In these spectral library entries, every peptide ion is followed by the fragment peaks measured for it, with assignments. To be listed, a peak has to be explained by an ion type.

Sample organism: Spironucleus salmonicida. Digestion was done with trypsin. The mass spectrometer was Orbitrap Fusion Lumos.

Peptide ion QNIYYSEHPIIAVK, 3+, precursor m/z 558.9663
129.102 11 y1-H2O
130.086 10 y1-NH3
136.075 49 imm Y
147.112 26 y1
225.097 22 b2-H2O
243.107 19 b2
339.164 8 b3-NH3
389.251 20 y7(2+)
395.263 11 int(PIIA)
497.288 30 y9(2+)
509.223 8 b8-H2O(2+)
552.960 16 parent-H2O(3+)
553.296 21 parent-H2O(3+) iso1
553.629 25 parent-H2O(3+) iso2
578.818 57 y10(2+)
614.290 19 b10-H2O(2+)
614.792 22 b10-H2O(2+) iso1
640.436 100 y6
660.347 43 y11(2+)
706.348 10 b12-H2O(2+)
706.851 18 b12-H2O(2+) iso1
777.491 18 y7
880.378 27 b7-H2O
993.566 27 y9
Confidence: very high

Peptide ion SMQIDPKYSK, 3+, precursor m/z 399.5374
129.102 58 y1-H2O
130.086 11 y1-NH3
147.112 19 y1
191.084 39 a2
219.080 7 b2
226.154 28 int(PK)
234.144 24 y2
302.676 8 y5-H2O(2+)
311.680 100 y5(2+)
357.176 8 int(QID)
397.206 48 y3
480.761 6 y8-H2O(2+)
481.258 7 y8-H2O(2+) iso1
525.301 38 y4
622.354 64 y5
737.380 18 y6
Confidence: very high

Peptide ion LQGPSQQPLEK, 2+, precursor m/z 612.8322
129.102 3 y1-H2O
147.112 3 y1
225.123 10 b2-NH3
242.149 21 b2
258.144 3 y2-H2O
276.154 4 y2
299.170 8 b3
370.168 2 int(QGPS)
463.749 12 y8(2+)
465.240 3 b5-H2O
486.290 51 y4
492.260 3 y9(2+)
547.283 11 y10-H2O(2+)
596.340 3 y5-H2O
597.324 9 y5-NH3
742.407 4 y6
829.440 12 y7
926.490 33 y8
983.512 100 y9
1094.543 4 y10-NH3
Confidence: very high

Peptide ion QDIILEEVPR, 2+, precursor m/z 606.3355
226.081 7 b2-H2O
227.066 7 b2-NH3
244.091 13 b2
357.174 36 b3
500.280 16 y4
597.327 35 parent-H2O(2+)
629.322 48 y5
742.406 100 y6
855.489 77 y7
968.573 38 y8
Confidence: very high